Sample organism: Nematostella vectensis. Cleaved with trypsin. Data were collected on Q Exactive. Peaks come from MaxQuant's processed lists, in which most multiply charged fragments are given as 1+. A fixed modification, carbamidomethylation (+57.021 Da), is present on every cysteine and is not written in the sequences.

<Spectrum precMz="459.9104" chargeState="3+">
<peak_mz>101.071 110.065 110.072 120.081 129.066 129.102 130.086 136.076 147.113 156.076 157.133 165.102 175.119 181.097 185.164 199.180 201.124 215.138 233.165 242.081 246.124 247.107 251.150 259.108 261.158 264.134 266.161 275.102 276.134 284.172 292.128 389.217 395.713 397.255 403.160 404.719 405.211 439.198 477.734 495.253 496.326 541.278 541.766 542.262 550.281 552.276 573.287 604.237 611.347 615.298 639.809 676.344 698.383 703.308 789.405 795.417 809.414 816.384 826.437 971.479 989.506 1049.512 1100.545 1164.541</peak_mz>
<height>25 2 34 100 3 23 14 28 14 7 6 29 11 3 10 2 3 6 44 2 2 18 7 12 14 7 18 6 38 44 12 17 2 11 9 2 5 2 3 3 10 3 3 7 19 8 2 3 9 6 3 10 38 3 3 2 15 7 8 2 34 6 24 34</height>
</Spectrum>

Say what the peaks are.
* 147.113 = y1
* 284.172 = y2
* 397.255 = y3
* 496.326 = y4
* 611.347 = y5
* 698.383 = y6
* 826.437 = y7
* 989.506 = y8
* 495.253 = y8^2+
* 261.158 = b2
* 389.217 = b3
* 552.276 = b4
* 129.102 = y1-H2O
* 130.086 = y1-NH3
* 266.161 = y2-H2O
* 809.414 = y7-NH3
* 404.719 = y7-H2O^2+
* 405.211 = y7-NH3^2+
* 971.479 = y8-H2O
* 1100.545 = y9-NH3
* 550.281 = y9-H2O^2+
* 233.165 = a2
* 251.150 = internal IH
* 264.134 = internal QY-CO
* 276.134 = internal FQ
* 292.128 = internal QY
* 439.198 = internal FQY
* 101.071 = Q immonium
* 110.072 = H immonium
* 120.081 = F immonium
* 136.076 = Y immonium

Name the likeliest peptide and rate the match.
IFQYQSDVIHK
How sure: 99%
Competing matches: none in contention

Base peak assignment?
The ion F immonium accounts for m/z 120.081: the immonium ion of phenylalanine.

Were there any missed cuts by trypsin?
No.

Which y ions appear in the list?
y1, y2, y3, y4, y5, y6, y7 and y8.

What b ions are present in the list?
b2, b3 and b4.